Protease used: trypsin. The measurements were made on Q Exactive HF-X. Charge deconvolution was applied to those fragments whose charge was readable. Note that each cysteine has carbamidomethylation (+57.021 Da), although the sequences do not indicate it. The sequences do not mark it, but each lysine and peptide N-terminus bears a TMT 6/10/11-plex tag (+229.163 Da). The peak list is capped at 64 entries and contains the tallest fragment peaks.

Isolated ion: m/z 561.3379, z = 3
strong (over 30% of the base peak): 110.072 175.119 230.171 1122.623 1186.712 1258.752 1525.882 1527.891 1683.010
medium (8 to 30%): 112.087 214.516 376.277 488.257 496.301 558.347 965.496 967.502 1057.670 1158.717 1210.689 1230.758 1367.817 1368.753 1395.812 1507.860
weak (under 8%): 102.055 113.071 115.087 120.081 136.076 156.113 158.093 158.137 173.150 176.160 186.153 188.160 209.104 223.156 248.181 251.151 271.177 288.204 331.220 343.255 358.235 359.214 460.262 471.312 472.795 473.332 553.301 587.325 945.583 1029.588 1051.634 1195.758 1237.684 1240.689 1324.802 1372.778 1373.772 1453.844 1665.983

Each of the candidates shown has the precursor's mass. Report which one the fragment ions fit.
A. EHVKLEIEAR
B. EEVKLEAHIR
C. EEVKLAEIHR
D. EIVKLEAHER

B, which is EEVKLEAHIR. Tally of matched b and y ions: 4 for A, 9 for B, 7 for C and 4 for D.

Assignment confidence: 99%
Ion assignments: imm(E) at 102.055, imm(H) at 110.072, imm(R-NH3) at 112.087, y1-NH3 at 158.093, y1 at 175.119, whole tag at 230.171, y2-NH3 at 271.177, y2 at 288.204, a1 at 331.220, b1 at 359.214, a2 at 460.262, b4++ at 472.795, b2 at 488.257, y4 at 496.301, b3 at 587.325, b5 at 1057.670, a6 at 1158.717, b6 at 1186.712